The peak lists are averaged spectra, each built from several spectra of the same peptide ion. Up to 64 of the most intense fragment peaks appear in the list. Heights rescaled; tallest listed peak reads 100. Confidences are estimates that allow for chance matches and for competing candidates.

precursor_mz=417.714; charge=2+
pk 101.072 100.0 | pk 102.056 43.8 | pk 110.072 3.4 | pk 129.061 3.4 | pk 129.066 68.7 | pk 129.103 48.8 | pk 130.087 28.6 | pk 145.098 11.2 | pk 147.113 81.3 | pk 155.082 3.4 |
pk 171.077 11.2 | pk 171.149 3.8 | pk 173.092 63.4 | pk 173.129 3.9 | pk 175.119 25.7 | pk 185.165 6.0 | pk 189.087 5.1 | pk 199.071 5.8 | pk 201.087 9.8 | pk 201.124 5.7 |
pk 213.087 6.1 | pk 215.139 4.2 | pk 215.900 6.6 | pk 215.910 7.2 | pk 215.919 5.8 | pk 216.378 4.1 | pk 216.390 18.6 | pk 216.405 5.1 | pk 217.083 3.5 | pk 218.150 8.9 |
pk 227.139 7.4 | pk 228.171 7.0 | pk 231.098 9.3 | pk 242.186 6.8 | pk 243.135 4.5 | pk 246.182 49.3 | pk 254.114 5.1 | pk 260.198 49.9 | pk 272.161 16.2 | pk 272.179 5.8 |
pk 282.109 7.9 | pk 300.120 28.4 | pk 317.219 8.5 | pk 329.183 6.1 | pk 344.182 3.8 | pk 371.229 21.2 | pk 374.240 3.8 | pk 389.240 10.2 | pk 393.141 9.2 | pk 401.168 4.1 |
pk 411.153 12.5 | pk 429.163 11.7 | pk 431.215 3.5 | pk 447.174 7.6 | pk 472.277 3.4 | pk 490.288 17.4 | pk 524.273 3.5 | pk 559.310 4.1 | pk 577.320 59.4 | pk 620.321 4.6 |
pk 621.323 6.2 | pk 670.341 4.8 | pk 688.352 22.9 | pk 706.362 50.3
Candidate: GAESTELK (confidence 0.99)
Formula: C34H59N9O15
Source protein: D-mannonate oxidoreductase (uxuB, P39160)
Protein positions: 85-92
Species: Escherichia coli
Order not shown by the fragments: G1-A2
Interpreted peaks: 101.072 (a2), 102.056 (Imm-E), 129.066 (b2), 129.103 (y1-H2O), 130.087 (y1-NH3), 147.113 (y1), 171.077 (internal ST-H2O), 173.092 (internal AE-CO), 189.087 (internal ST), 199.071 (internal ES-H2O), 201.087 (internal AE), 213.087 (internal TE-H2O), 215.139 (internal EL-CO), 217.083 (internal ES), 231.098 (internal TE), 242.186 (y2-H2O), 243.135 (internal EL), 260.198 (y2), 344.182 (internal TEL), 371.229 (y3-H2O), 389.240 (y3), 431.215 (internal STEL), 447.174 (internal ESTE), 472.277 (y4-H2O), 490.288 (y4), 559.310 (y5-H2O), 577.320 (y5), 688.352 (y6-H2O), 706.362 (y6)

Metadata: The biological source of the sample is Escherichia coli. Fragmented using HCD.